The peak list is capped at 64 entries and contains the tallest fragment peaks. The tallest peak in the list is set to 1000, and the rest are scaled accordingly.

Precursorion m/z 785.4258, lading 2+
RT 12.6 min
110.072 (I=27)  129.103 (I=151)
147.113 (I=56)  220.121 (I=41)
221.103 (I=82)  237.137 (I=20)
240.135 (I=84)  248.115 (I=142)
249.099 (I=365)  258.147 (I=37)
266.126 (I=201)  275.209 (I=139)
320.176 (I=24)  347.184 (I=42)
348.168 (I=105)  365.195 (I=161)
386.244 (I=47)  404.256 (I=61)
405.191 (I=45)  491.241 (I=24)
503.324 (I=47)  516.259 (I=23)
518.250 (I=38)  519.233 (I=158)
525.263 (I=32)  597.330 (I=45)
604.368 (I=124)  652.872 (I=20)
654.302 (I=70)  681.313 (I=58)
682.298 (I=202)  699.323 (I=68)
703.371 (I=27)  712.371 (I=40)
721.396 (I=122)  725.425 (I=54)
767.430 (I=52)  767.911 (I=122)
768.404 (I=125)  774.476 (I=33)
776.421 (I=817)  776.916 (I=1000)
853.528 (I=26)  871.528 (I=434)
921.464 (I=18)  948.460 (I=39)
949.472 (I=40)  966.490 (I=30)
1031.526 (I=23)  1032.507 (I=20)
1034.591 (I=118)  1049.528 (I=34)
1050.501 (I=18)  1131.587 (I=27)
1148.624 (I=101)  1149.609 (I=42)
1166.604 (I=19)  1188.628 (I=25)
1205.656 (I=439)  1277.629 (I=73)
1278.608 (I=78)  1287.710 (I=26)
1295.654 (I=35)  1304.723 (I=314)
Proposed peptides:
1) QHVGNYPGITVEKK (prob. 0.99)
Chemical formula: C70H112N20O21 | Calculated mass: 1568.8311 Da | Precursor mass error: +3.8 ppm | Taxon: Nitratidesulfovibrio vulgaris | Neutral mass: 1568.837 Da
Peak assignments:
m/z 110.072: Imm-H
m/z 129.103: y1-H2O
m/z 147.113: y1
m/z 237.137: int(HV)
m/z 240.135: int(EK-H2O)
m/z 248.115: b2-H2O
m/z 249.099: b2-NH3
m/z 258.147: int(EK)
m/z 266.126: b2
m/z 275.209: y2
m/z 347.184: b3-H2O
m/z 348.168: b3-NH3
m/z 365.195: b3
m/z 386.244: y3-H2O
m/z 404.256: y3
m/z 405.191: b4-NH3
m/z 503.324: y4
m/z 518.250: b5-H2O
m/z 519.233: b5-NH3
m/z 525.263: b10-H2O^2
m/z 597.330: int(PGITVE)
m/z 604.368: y5
m/z 652.872: y12^2
m/z 681.313: b6-H2O
m/z 682.298: b6-NH3
m/z 699.323: b6
m/z 703.371: b13-H2O^2
m/z 712.371: b13^2
m/z 721.396: y13^2
m/z 774.476: y7
m/z 776.421: prec-H2O^2
m/z 776.916: prec-NH3^2
m/z 871.528: y8
m/z 966.490: b9
m/z 1034.591: y9
m/z 1049.528: b10-H2O
m/z 1050.501: b10-NH3
m/z 1166.604: b11
m/z 1188.628: y11-NH3
m/z 1205.656: y11
m/z 1277.629: b12-H2O
m/z 1278.608: b12-NH3
m/z 1287.710: y12-NH3
m/z 1295.654: b12
m/z 1304.723: y12

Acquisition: Species in the dataset: Nitratidesulfovibrio vulgaris str. Hildenborough and Methanococcus maripaludis S2. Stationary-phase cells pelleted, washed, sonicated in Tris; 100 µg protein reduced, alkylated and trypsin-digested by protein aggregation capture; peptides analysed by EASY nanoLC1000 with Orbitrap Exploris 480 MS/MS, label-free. The sample: material: whole cells; medium: CCMA medium, anaerobic, 37 °C; time: stationary phase. Proteolysis: trypsin. MS2 spectra: HCD, acquired on Orbitrap Exploris 480.